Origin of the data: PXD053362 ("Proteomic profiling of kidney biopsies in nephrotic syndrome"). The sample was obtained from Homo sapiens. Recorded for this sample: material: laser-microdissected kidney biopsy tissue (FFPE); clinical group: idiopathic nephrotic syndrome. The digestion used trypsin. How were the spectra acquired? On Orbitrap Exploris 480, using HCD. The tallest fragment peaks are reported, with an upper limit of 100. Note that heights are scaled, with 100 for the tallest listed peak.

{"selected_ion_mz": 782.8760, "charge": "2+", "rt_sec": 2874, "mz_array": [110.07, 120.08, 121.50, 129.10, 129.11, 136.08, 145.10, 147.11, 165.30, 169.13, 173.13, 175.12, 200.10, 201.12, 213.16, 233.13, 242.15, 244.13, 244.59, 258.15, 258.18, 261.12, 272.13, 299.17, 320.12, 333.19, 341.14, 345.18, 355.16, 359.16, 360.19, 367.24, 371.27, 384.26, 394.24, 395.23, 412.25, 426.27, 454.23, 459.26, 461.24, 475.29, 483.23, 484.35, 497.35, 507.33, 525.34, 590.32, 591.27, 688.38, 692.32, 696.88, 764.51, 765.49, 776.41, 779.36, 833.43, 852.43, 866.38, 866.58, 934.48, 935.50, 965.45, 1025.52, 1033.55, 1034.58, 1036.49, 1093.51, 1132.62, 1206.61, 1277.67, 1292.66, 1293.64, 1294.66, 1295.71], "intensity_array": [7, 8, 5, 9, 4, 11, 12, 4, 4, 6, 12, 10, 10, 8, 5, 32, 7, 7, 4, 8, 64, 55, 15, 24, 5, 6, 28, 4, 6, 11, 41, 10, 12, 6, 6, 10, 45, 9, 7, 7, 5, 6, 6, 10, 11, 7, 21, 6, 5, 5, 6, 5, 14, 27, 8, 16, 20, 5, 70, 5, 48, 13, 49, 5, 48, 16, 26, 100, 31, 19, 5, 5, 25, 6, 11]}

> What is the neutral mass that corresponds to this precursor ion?
Subtract 1.00728 from the m/z and multiply the result by 2: 1563.737 Da.

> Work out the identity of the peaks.
129.11 immonium R, 175.12 y1, 242.15 internal LGA, 244.13 a3, 258.15 internal SLG, 272.13 b3, 333.19 y3, 341.14 b4-18, 359.16 b4, 454.23 b5-18, 483.23 y9(2+), 591.27 y5, 692.32 y6, 779.36 y7, 866.38 y8, 965.45 y9, 1036.49 y10, 1093.51 y11, 1206.61 y12, 1293.64 y13

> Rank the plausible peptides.
  DGVSLGAVSSTEEASR, 99%

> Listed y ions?
y1, y3, y5, y6, y7, y8, y9, y10, y11, y12 and y13.

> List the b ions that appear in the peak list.
b3 and b4.

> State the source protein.
Small integral membrane protein 1 (SMIM1, B2RUZ4), residues 19 to 34.